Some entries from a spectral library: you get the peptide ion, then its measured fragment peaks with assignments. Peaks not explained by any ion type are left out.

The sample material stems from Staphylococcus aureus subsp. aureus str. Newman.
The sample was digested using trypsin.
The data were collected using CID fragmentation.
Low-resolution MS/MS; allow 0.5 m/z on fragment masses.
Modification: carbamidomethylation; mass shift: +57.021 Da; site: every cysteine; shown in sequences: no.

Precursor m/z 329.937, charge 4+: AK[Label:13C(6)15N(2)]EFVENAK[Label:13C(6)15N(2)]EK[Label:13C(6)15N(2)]
278.4 694 y7+++
292.3 66 b5++
303.4 42 y5++
358.8 870 y6-H2O++
367.9 1000 y6++
410.1 82 y10-H2O+++
416.1 401 y10+++
417.3 507 y7++
466.3 56 b4-H2O
467.4 17 b4-H2O isotope
484.4 125 b4
485.4 27 b4 isotope
Probability correct: 0.99

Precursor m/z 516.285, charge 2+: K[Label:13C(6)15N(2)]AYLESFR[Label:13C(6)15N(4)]
185.1 23 y1
190.2 28 b2-H2O
419.3 80 y3
484.4 61 b4
507.2 1000 precursor-H2O++
548.4 156 y4
613.3 38 b5
661.3 202 y5
700.4 38 b6
824.5 437 y6
825.5 38 y6 isotope
895.5 524 y7
896.4 56 y7 isotope
Probability correct: 0.99

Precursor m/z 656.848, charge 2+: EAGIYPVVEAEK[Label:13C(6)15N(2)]
353.2 202 b4-H2O
371.3 58 b4
471.8 114 y8++
484.3 28 y4
506.3 44 a5
516.3 177 b5-H2O
534.3 105 b5
556.8 27 y10++
583.4 49 y5
647.9 272 precursor-H2O++
682.5 21 y6
779.6 1000 y7
942.6 784 y8
1055.7 33 y9
1112.7 84 y10
Probability correct: 0.99

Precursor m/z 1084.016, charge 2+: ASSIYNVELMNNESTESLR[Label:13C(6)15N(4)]
385.3 57 y3
522.4 92 b5
615.5 129 y5
619.4 73 b6-NH3
702.5 256 y6
718.4 84 b7-NH3
735.5 65 b7
831.5 66 y7
846.7 73 b8-H2O
905.4 132 y15++
945.7 322 y8
946.6 87 y8 isotope
960.6 85 b9-NH3
977.7 112 b9
1042.6 58 y9-NH3
1059.6 1000 y9
1060.7 292 y9 isotope
1173.8 75 y10-NH3
1190.6 921 y10
1191.7 235 y10 isotope
1303.9 617 y11
1304.9 180 y11 isotope
1414.9 103 y12-H2O
1432.8 742 y12
1433.7 360 y12 isotope
1465.8 119 b13
1531.9 204 y13
1646.0 162 y14
1646.9 99 y14 isotope
1782.9 68 b16
1783.8 56 b16 isotope
1809.1 68 y15
1810.1 66 y15 isotope
Probability correct: 0.99